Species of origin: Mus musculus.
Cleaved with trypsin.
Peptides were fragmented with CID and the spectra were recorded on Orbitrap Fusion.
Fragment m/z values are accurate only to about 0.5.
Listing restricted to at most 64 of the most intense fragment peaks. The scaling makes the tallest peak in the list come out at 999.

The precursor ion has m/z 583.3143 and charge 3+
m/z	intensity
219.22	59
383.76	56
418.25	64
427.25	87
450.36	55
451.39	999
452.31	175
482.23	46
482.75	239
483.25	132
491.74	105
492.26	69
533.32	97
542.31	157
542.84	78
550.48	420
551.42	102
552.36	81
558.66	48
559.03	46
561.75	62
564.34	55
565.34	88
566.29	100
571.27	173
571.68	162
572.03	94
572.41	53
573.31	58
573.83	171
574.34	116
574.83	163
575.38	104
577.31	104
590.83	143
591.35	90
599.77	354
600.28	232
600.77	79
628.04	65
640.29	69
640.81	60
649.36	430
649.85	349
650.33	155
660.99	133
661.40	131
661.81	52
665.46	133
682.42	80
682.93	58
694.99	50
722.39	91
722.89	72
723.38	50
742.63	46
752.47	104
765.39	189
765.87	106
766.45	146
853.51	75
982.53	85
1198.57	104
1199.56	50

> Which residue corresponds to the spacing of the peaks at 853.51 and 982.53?
The two peaks differ by 129.02; this matches glutamate (E), residue mass 129.04.

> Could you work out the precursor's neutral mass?
Mass (neutral) 1746.921 Da, computed as (m/z − 1.00728) × 3.

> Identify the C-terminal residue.
Residue: lysine (K).

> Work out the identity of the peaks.
y1 at 451.39, y2 at 550.48, y3 at 665.46, y4++ at 383.76, b4 at 752.47, b5 at 853.51, b5++ at 427.25, b6 at 982.53, b6++ at 491.74, b7++ at 542.31, b8 at 1198.57, b8++ at 599.77, b9++ at 649.36, b5-H2O++ at 418.25, b6-H2O++ at 482.75, b8-H2O++ at 590.83, b9-H2O++ at 640.29, y1 13C at 452.31, y2 13C at 551.42, b8 13C at 1199.56

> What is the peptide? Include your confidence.
[iTRAQ8plex]-GENFTETDVK[iTRAQ8plex]
Estimated confidence: 99%

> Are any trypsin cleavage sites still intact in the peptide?
Zero missed sites.

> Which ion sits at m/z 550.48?
You are looking at y2 at m/z 550.48, which corresponds to the last 2 residues (VK), charge 1+.